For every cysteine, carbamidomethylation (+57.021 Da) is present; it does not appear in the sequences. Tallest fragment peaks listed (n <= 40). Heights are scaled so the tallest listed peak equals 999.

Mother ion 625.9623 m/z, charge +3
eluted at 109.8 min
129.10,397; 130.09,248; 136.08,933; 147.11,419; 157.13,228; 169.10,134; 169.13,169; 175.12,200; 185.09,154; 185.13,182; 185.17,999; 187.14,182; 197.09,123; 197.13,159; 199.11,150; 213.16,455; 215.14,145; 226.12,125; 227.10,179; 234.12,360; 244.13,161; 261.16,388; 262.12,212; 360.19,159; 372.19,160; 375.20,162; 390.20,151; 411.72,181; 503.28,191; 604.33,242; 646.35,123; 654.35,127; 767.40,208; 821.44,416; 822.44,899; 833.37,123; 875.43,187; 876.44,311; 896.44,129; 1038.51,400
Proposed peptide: VLM[Oxidation]TEQDFEYTLENK
Match confidence: very high
Mods: oxidation on M3 | Calculated mass: 1874.8608 Da | Mass error: +2.3 ppm | Bonds covered: 10 of 14 | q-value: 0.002 | Neutral mass: 1874.865 Da | Peptide ends: one end was not made by the enzyme
Assignments: y1 +K at 147.11 | y2 +N at 261.16 | y3 +E at 390.20 | y4 +L at 503.28 | y5 +T at 604.33 | y6 +Y at 767.40 | y7 +E at 896.44 | b2 +VL at 213.16 | b3 +M[Oxidation] at 360.19 | b7 at 833.37 | y1-18 at 129.10 | y1-17 at 130.09 | y2-17 at 244.13 | y3-18 at 372.19 | y6-18^2 at 375.20 | b6-64 at 654.35 | a2 at 185.17 | TL-28 internal at 187.14 | TL-18 internal at 197.13 | TL internal at 215.14 | imm. Y at 136.08

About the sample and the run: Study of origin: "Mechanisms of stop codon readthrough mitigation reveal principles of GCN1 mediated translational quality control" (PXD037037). Organisms in this study: Caenorhabditis elegans and Homo sapiens. Protein digestion was performed with trypsin. Acquired on Q Exactive HF with HCD.